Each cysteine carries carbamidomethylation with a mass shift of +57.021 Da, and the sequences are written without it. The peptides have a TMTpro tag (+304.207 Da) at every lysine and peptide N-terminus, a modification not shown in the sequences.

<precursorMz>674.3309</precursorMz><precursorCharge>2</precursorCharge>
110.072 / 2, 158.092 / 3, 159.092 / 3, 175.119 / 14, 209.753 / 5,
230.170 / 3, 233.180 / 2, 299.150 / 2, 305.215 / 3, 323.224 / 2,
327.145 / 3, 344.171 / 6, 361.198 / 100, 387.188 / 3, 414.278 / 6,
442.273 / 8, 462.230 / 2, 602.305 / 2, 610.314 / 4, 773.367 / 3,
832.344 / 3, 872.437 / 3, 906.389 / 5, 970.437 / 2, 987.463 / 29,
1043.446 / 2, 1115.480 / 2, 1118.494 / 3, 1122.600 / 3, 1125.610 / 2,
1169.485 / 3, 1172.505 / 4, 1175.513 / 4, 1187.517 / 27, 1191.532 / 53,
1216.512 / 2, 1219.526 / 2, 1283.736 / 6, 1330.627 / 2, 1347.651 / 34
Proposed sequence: HCNGVDWR (confident, 99%)
Elemental formula: C51[13C]7H87N17[15N]2O16S
Precursor error: -0.1 ppm
Bonds covered: 6 of 7
Protein's organism: Python bivittatus
Neutral mass: 1346.647 Da
Peaks accounted for: imm H (110.072), y1-NH3 (158.092), imm W (159.092), y1 (175.119), intact tag (305.215), y2-NH3 (344.171), y2 (361.198), b4^2+ (387.188), a1 (414.278), b1 (442.273), b2 (602.305), b4 (773.367), b5 (872.437), y7 (906.389), b6-NH3 (970.437), b6 (987.463), prec (1347.651)

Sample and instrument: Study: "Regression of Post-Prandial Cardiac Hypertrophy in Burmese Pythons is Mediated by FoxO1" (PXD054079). The specimen is from Python bivittatus. Experimental condition: material: heart ventricle tissue; mixed: pooled feeding timepoints (TMT multiplex). Enzyme: trypsin. Run on Q Exactive HF-X. Where isotope peaks gave a fragment's charge, it was converted to its singly charged m/z.